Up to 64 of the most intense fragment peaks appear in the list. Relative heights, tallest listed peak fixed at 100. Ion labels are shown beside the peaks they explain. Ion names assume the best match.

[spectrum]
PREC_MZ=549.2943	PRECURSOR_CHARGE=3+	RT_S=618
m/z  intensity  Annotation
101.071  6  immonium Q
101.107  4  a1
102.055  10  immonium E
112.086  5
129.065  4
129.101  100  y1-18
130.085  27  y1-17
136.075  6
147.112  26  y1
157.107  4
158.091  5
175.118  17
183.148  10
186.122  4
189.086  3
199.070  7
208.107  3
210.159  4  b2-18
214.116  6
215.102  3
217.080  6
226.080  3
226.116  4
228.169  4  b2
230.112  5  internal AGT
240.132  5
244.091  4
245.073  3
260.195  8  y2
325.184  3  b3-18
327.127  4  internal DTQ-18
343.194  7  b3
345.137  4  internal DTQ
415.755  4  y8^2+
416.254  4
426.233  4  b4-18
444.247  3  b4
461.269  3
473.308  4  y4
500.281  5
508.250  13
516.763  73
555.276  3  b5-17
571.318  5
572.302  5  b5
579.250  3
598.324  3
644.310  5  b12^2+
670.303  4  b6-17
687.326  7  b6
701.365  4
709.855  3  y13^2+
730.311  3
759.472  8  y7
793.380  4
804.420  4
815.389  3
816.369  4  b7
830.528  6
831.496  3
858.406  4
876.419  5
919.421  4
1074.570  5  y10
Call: KVDTQN[Deamidated]EAGTKNVIK
Estimated probability: 99%
Backbone bonds with an ion: 11 of 14; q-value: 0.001; Taxon: Streptomyces coelicolor

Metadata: Sample species: Streptomyces coelicolor A3(2). The sample: strain: A3(2); material: 70S ribosome fraction; genotype: wild type; treatment: untreated. Protease: trypsin. Fragment spectra were generated by HCD and measured on Q Exactive.